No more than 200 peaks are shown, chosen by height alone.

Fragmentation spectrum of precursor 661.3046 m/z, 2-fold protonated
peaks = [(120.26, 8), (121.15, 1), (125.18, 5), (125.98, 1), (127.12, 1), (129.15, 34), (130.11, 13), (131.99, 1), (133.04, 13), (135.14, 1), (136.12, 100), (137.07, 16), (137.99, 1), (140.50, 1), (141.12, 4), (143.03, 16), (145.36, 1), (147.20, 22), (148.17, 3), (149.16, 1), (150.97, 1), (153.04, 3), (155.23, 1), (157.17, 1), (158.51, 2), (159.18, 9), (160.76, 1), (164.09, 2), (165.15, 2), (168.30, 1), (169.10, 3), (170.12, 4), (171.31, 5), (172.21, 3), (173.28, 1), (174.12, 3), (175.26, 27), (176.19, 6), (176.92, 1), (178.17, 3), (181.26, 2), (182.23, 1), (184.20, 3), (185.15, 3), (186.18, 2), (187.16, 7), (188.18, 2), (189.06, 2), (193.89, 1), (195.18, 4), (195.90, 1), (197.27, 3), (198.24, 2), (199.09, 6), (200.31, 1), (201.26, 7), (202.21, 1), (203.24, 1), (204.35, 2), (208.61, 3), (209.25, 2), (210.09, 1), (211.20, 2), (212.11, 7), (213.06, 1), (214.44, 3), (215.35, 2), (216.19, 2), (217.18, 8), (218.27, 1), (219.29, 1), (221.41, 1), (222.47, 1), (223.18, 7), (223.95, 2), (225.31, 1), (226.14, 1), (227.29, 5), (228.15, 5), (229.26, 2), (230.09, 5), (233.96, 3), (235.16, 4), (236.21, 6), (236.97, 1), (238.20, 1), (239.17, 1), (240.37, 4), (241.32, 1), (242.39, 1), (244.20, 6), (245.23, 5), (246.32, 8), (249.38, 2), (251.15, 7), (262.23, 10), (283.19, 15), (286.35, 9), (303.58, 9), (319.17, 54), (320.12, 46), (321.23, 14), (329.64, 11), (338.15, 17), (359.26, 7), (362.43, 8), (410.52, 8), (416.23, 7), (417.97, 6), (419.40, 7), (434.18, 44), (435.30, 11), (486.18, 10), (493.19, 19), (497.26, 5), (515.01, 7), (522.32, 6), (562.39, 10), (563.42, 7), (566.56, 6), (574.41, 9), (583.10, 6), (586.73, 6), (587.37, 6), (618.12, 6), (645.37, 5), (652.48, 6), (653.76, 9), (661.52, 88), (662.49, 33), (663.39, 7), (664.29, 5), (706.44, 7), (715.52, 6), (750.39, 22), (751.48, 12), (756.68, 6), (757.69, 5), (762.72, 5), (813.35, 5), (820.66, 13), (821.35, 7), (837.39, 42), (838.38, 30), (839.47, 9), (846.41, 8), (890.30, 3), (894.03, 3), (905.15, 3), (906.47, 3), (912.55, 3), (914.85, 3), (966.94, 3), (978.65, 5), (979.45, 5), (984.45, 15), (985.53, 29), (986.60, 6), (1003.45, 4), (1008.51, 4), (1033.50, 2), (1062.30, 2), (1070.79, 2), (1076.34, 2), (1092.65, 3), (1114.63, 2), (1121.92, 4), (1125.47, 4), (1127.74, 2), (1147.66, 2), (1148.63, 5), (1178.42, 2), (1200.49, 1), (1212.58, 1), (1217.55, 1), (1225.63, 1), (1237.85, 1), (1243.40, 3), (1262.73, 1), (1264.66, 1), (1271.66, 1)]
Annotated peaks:
| m/z | ion |
|---|---|
| 262.23 | y2 |
| 319.17 | y3 |
| 434.18 | y4 |
| 562.39 | y5 |
| 750.39 | y7 |
| 837.39 | y8 |
| 984.45 | y9 |
| 338.15 | b3 |
| 1003.45 | b9 |
| 416.23 | y4-H2O |
| 645.37 | y6-H2O |
| 985.53 | b9-H2O |
| 147.20 | a2 |
| 175.26 | y1 or b2 |
| 493.19 | y9++ or b9-H2O++ |
| 574.41 | y10++ or b11++ |
| 136.12 | imm Y |
| 435.30 | y4 isotope |
| 751.48 | y7 isotope |
| 986.60 | b9-H2O isotope |
Assignment: SSYFSSTKDGSR
P(correct): 99%
Not ruled out: -
Chemical formula: C55H84N16O22 | Precursor error: +0.0 ppm | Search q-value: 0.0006 | Order not shown by the fragments: S1-Y3, S6-T7, S11-R12

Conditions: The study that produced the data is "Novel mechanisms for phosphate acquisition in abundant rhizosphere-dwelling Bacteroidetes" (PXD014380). Organism of origin: Flavobacterium sp. 316. Sample details: strain: DSM2064 (UW101); treatment: phosphate deplete; dose: 50 µM KH2PO4; medium: Minimal A medium with glucose. The digestion used trypsin. Note that the instrument was Orbitrap Fusion ETD. Expect fragment mass errors of up to 0.5 m/z.